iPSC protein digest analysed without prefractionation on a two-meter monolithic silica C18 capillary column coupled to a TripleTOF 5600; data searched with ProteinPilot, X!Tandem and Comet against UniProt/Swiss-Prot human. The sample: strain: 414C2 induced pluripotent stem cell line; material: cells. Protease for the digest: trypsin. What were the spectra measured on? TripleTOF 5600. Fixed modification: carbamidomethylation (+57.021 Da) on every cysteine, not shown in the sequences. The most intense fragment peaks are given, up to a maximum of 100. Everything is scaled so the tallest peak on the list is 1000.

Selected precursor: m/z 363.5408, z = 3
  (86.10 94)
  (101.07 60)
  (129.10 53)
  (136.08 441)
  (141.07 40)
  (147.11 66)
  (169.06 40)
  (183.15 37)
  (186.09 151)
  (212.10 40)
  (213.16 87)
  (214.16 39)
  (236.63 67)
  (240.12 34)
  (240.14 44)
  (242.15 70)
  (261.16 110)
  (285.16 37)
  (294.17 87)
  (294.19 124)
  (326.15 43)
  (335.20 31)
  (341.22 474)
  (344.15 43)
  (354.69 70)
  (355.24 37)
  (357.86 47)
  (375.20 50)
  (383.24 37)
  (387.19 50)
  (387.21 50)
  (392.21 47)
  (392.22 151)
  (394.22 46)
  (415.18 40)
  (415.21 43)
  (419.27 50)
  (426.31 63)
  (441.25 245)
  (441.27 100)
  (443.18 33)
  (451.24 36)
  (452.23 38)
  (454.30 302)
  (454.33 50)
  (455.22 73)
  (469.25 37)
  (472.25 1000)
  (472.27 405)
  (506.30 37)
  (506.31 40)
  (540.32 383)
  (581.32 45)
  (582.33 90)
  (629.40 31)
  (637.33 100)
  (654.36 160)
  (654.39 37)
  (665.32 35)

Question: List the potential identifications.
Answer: VLQLYPNNK, 0.99

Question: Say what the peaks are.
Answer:
y1: 147.11
y2: 261.16
y3: 375.20
y4: 472.25
y4^2+: 236.63
b2: 213.16
b3: 341.22
b4: 454.30
y1-H2O: 129.10
y4-NH3: 455.22
a4: 426.31
parent-NH3^3+: 357.86
int(LQ): 242.15
int(PNN): 326.15
imm. L/I: 86.10
imm. Q: 101.07
imm. Y: 136.08

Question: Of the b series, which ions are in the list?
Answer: b2, b3 and b4.

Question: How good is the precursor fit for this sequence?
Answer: Referenced to the computed m/z of 363.5415, the error is -1.9 ppm.